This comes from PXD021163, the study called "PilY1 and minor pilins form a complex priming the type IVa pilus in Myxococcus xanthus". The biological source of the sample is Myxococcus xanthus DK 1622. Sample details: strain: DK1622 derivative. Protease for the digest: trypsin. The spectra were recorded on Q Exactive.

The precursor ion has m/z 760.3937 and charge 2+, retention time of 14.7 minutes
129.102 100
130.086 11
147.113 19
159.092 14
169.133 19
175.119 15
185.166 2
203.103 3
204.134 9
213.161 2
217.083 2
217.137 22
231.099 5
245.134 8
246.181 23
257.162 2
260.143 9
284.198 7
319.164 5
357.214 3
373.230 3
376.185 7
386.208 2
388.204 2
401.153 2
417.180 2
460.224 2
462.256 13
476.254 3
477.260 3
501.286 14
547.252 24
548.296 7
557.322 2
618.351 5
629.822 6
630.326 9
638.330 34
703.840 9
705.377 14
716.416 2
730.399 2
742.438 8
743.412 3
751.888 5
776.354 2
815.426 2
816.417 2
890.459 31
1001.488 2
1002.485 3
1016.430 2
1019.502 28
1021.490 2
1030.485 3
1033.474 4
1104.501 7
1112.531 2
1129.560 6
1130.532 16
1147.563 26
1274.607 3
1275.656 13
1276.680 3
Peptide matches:
1. LMKQEGQSGVSEVK	confident
PTMs: none
Chemical formula: C63H110N18O23S
Mass error: +1.1 ppm
Matched intensity: 70%
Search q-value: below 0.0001
From protein: Isocitrate dehydrogenase [NADP] (icd, Q1D6J3)
Position in protein: 407-420
Precursor neutral mass: 1518.773 Da
Ion assignments: 147.113 (y1), 246.181 (y2), 462.256 (y4), 618.351 (y6), 705.377 (y7), 890.459 (y9), 1019.502 (y10), 1147.563 (y11), 1275.656 (y12), 638.330 (y12++), 245.134 (b2), 373.230 (b3), 501.286 (b4), 630.326 (b5), 1274.607 (b12), 129.102 (y1-H2O), 130.086 (y1-NH3), 357.214 (y3-H2O), 815.426 (y8-H2O), 816.417 (y8-NH3), 1001.488 (y10-H2O), 1002.485 (y10-NH3), 1129.560 (y11-H2O), 1130.532 (y11-NH3), 629.822 (y12-NH3++), 217.137 (a2), 751.888 (p-NH3++), 217.083 (internal SE), 257.162 (internal KQ), 260.143 (internal MK), 388.204 (internal MKQ)